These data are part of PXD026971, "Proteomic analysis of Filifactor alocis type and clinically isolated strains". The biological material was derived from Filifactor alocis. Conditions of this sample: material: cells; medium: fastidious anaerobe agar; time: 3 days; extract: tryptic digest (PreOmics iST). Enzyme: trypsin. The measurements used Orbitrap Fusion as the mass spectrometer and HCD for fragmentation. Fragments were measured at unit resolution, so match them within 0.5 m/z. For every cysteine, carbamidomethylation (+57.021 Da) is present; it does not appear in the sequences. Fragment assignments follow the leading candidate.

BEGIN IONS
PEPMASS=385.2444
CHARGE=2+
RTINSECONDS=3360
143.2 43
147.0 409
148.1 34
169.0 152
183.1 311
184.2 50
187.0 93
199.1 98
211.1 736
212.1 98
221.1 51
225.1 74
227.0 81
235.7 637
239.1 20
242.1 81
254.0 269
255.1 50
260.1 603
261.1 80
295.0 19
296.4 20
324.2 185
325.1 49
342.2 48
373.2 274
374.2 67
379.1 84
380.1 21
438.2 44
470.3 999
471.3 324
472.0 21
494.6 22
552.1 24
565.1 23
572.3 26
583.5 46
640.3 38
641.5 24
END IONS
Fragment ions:
y1: 147.0
b2-18: 169.0
b2: 187.0
y4^2+: 235.7
y2-18: 242.1
y2: 260.1
y3: 373.2
y3 iso1: 374.2
b4-18: 379.1
b4-18 iso1: 380.1
y4: 470.3
y4 iso1: 471.3
y5: 583.5
y6: 640.3
Peptide call: EGIPLIK (99%)
Share of listed intensity explained: 61%
Backbone bonds with an ion: 6 of 6
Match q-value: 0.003
From protein: 2-hydroxyglutaryl-CoA dehydratase D-component (hgdB, D6GTN6)
Protein positions: 347-353
Species: Filifactor alocis
Observed mass: 768.474 Da